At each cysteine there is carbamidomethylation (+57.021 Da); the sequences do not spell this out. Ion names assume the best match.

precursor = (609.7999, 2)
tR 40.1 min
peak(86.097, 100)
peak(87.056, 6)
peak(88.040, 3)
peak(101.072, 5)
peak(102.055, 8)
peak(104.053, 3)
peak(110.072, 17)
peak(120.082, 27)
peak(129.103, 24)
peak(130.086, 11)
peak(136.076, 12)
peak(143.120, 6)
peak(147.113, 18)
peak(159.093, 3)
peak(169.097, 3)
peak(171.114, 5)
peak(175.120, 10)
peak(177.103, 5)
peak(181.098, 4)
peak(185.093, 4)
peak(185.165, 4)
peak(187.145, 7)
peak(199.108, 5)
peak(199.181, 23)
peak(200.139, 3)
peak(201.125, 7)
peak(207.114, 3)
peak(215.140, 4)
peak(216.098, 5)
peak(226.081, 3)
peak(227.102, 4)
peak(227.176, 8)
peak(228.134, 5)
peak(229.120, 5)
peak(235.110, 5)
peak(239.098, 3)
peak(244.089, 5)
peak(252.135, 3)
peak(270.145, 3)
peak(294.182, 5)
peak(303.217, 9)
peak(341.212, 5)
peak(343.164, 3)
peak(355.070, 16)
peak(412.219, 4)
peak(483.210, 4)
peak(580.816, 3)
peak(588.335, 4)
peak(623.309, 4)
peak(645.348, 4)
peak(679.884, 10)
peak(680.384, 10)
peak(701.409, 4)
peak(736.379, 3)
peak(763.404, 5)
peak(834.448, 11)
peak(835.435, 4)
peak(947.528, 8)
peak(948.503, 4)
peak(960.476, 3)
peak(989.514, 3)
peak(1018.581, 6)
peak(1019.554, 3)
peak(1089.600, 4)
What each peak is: 86.10 is Imm-L/I; 120.08 is Imm-F; 129.10 is y1-H2O; 147.11 is y1; 110.07 is Imm-H; 130.09 is y1-NH3; 102.06 is Imm-E; 294.18 is y2; 483.21 is b4; 623.31 is y5; 736.38 is y6; 104.05 is Imm-M; 960.48 is y8
Sequence: [Formyl]-MVSHLAEEFK, tentative
Observed mass: 1217.585 Da

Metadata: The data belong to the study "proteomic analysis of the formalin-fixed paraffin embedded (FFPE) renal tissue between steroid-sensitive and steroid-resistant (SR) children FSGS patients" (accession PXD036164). Species: Homo sapiens. The sample: material: kidney biopsy, formalin-fixed paraffin-embedded; clinical group: focal segmental glomerulosclerosis (children). Cleavage enzyme: trypsin. Data were collected with HCD fragmentation on Q Exactive HF.